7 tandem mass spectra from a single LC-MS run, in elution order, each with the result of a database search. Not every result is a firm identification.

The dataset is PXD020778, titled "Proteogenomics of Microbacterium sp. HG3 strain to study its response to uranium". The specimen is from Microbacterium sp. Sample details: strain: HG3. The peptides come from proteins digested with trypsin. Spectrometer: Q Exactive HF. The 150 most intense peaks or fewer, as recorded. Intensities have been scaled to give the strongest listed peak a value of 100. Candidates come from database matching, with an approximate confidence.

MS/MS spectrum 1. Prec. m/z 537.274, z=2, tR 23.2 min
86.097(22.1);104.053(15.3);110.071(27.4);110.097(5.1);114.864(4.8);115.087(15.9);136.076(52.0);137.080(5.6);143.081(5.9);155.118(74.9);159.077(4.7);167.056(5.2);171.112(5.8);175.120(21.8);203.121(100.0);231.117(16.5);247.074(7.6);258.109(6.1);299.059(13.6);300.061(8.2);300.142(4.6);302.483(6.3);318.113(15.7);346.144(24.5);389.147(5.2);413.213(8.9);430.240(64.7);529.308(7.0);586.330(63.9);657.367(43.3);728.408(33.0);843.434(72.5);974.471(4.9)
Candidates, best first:
1) VMDAAGVPTGR [near certain, 99%]
Source protein: Phosphoribosylamine--glycine ligase (purD, A0AAJ5VC76)
Fragment annotation:
- 104.053: imm. M
- 115.087: AA-CO internal
- 143.081: AA internal
- 159.077: TG internal
- 175.120: y1
- 203.121: a2
- 231.117: b2
- 247.074: MD internal
- 258.109: DAA internal
- 318.113: MDA internal
- 346.144: b3
- 389.147: MDAA internal
- 413.213: y4-NH3
- 430.240: y4
- 529.308: y5
- 586.330: y6
- 657.367: y7
- 728.408: y8
- 843.434: y9
- 974.471: y10

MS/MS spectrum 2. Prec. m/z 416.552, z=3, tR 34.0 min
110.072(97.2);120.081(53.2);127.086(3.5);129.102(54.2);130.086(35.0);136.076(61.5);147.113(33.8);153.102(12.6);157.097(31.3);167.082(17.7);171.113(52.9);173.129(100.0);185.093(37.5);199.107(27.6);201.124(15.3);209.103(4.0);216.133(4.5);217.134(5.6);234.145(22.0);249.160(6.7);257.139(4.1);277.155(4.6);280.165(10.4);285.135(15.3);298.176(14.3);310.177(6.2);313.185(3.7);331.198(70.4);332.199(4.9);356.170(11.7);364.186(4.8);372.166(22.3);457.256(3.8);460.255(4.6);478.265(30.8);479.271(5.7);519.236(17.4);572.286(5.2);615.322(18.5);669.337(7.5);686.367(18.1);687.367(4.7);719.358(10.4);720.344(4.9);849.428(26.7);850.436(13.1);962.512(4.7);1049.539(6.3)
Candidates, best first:
1) TPSLYAHFPSK [near certain, 99%]
Fragment annotation:
- 110.072: imm. H
- 120.081: imm. F
- 129.102: y1-H2O
- 130.086: y1-NH3
- 136.076: imm. Y
- 147.113: y1
- 157.097: y3-H2O 2+
- 167.082: PS-H2O internal
- 171.113: a2
- 173.129: SL-CO internal
- 185.093: PS internal
- 199.107: b2
- 201.124: SL internal
- 209.103: AH internal
- 216.133: y2-H2O
- 234.145: y2
- 249.160: LY-CO internal
- 257.139: HF-CO internal
- 277.155: LY internal
- 280.165: PSL-H2O internal
- 285.135: HF internal
- 298.176: PSL internal
- 313.185: y3-H2O
- 331.198: y3
- 332.199: y3 iso1
- 356.170: AHF internal
- 364.186: SLY internal
- 372.166: YAH internal
- 460.255: y4-H2O
- 478.265: y4
- 479.271: y4 iso1
- 519.236: YAHF internal
- 615.322: y5
- 669.337: y6-NH3
- 686.367: y6
- 687.367: y6 iso1
- 849.428: y7
- 850.436: y7 iso1
- 962.512: y8
- 1049.539: y9

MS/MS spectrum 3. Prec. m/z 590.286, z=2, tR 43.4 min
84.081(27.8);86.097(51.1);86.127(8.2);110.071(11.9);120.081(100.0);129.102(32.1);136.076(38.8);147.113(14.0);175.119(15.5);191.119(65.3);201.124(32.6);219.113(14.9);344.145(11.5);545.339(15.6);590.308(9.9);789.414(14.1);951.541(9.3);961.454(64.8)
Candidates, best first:
1) AFGDDEALVSR [very likely, 90%]
Fragment annotation:
- 86.097: imm. L/I
- 120.081: imm. F
- 175.119: y1
- 191.119: a2
- 219.113: b2
- 545.339: y5
- 789.414: y7
- 961.454: y9

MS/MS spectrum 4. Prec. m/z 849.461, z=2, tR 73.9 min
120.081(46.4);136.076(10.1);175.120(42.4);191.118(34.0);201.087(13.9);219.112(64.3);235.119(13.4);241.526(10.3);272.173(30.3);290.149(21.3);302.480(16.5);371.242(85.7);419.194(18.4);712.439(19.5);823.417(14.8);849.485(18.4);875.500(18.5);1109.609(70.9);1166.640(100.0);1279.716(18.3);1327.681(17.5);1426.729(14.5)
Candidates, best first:
1) AFAELGPHYLLDVPR [very likely, 90%]
Fragment annotation:
- 120.081: imm. F
- 136.076: imm. Y
- 175.120: y1
- 191.118: a2
- 201.087: AE internal
- 219.112: b2
- 235.119: PH internal
- 272.173: y2
- 290.149: b3
- 371.242: y3
- 419.194: b4
- 712.439: y6
- 823.417: b8
- 875.500: y7
- 1109.609: y9
- 1166.640: y10
- 1279.716: y11
- 1327.681: b12
- 1426.729: b13

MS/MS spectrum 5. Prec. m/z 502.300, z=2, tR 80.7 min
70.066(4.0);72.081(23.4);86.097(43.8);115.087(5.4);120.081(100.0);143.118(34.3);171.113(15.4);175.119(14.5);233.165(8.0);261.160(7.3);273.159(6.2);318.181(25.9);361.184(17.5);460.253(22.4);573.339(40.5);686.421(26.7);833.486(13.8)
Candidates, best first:
1) LGLFEAVVR [toss-up, 60%]
2) LGFLEAVVR [long shot, 30%]
The peaks leave doubt about the order of one residue pair.
Fragment annotation, assuming the first:
- 72.081: imm. V
- 86.097: imm. L/I
- 120.081: imm. F
- 143.118: a2
- 171.113: b2
- 175.119: y1
- 233.165: LF-CO internal
- 261.160: LF internal
- 318.181: GLF internal
- 573.339: y5
- 833.486: y7

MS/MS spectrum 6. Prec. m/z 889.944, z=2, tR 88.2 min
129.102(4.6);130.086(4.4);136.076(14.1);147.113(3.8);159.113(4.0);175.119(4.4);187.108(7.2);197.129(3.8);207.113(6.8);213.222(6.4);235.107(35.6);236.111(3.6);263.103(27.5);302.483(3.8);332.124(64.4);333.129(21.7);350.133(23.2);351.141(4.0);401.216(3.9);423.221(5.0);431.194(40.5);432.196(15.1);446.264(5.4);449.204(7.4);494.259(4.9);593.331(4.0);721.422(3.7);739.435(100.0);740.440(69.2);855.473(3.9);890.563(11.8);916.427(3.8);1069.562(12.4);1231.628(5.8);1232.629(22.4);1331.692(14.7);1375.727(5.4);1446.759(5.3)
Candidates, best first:
1) DFSVVYDVDPPVEAVK [very likely, 90%]
Source protein: ABC transporter ATP-binding protein (NMQ05_01790, A0ACD4B7H5)
Fragment annotation:
- 129.102: y1-H2O
- 130.086: y1-NH3
- 136.076: imm. Y
- 147.113: y1
- 159.113: SV-CO internal
- 187.108: SV internal
- 197.129: PV internal
- 235.107: a2
- 236.111: a2 iso1
- 263.103: b2
- 332.124: b3-H2O
- 333.129: b3-H2O iso1
- 350.133: b3
- 431.194: b4-H2O
- 432.196: b4-H2O iso1
- 446.264: y4
- 449.204: b4
- 494.259: PPVEA internal
- 593.331: PPVEAV internal
- 721.422: y7-H2O
- 739.435: y7
- 740.440: y7 iso1
- 1231.628: y11

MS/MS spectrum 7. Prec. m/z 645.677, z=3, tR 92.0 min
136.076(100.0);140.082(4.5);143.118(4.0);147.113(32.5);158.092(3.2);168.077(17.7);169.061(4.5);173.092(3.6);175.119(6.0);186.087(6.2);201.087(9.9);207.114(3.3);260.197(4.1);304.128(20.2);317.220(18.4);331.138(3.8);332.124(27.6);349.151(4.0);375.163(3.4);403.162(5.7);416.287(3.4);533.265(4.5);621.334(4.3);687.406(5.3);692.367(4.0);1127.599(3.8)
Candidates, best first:
1) QGYAETSLREIAEAVGIK [very likely, 90%]
Fragment annotation:
- 136.076: imm. Y
- 147.113: y1
- 158.092: a2
- 168.077: b2-H2O
- 169.061: b2-NH3
- 173.092: AE-CO internal
- 186.087: b2
- 201.087: AE internal
- 260.197: y2
- 317.220: y3
- 331.138: b3-H2O
- 332.124: b3-NH3
- 349.151: b3
- 403.162: b4-NH3
- 416.287: y4
- 687.406: y7